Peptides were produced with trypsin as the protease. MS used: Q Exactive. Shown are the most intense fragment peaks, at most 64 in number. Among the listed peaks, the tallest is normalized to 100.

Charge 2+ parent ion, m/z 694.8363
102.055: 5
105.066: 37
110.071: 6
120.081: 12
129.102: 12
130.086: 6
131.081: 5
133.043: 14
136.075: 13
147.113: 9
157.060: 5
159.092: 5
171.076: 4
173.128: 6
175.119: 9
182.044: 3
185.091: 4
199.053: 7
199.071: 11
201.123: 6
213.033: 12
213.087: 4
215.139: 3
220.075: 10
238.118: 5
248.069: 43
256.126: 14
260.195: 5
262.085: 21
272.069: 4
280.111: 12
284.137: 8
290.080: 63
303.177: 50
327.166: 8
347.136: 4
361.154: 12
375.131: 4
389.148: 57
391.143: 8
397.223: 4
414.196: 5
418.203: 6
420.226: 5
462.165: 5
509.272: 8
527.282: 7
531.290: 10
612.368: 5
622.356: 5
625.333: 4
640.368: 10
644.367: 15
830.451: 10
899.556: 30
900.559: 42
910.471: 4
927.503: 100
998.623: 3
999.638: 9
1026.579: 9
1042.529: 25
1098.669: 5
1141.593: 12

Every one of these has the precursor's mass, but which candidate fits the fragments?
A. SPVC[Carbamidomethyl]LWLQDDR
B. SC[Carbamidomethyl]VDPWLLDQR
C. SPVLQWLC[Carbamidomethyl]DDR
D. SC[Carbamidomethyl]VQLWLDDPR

SC[Carbamidomethyl]VDPWLLDQR, choice B.

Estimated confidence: confident, 99%
Explained peaks: 175.12: y1, 303.18: y2, 418.20: y3, 531.29: y4, 644.37: y5, 830.45: y6, 927.50: y7, 1042.53: y8, 1141.59: y9, 248.07: b2, 347.14: b3, 462.17: b4, 910.47: y7-NH3, 220.08: a2, 375.13: internal-C[Carbamidomethyl]VD, 397.22: internal-PWL, 625.33: internal-PWLLD, 133.04: C(cam) immonium, 159.09: W immonium